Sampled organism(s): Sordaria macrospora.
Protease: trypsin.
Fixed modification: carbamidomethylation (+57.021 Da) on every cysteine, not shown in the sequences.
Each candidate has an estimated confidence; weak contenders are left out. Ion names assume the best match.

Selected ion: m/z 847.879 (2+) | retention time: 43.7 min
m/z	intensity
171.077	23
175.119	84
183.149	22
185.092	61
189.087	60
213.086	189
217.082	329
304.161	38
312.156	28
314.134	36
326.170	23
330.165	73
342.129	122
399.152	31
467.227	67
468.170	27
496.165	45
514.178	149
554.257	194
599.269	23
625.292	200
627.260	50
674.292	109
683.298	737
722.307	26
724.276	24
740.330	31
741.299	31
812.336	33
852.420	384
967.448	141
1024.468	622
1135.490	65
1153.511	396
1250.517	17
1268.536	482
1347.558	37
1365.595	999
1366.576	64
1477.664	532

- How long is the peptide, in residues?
  15 amino acid residues.

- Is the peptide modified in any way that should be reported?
  None.

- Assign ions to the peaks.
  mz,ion
175.12,y1 +R
304.16,y2 +E
467.23,y3 +Y
554.26,y4 +S
625.29,y5 +A
852.42,y7 +LN
967.45,y8 +D
1024.47,y9 +G
1153.51,y10 +E
1268.54,y11 +D
1365.60,y12 +P
683.30,y12^2+
217.08,b2 +TD
330.17,b3 +L
722.31,y6-17
1135.49,y10-18
1250.52,y11-18
674.29,y12-18^2+
312.16,b3-18
189.09,a2
185.09,int PD-28
213.09,int PD
326.17,int DLP
342.13,int PDE
399.15,int PDEG
514.18,int PDEGD
627.26,int PDEGDL

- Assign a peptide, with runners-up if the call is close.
  TDLPDEGDLNASYER (confidence 0.99)

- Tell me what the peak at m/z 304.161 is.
  mz=304.161; ion=y2; description=the last 2 residues (ER), charge 1+

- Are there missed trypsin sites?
  Missed sites: 0.

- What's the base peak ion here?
  The peak at m/z 1365.595 is y12: the last 12 residues (PDEGDLNASYER), charge 1+.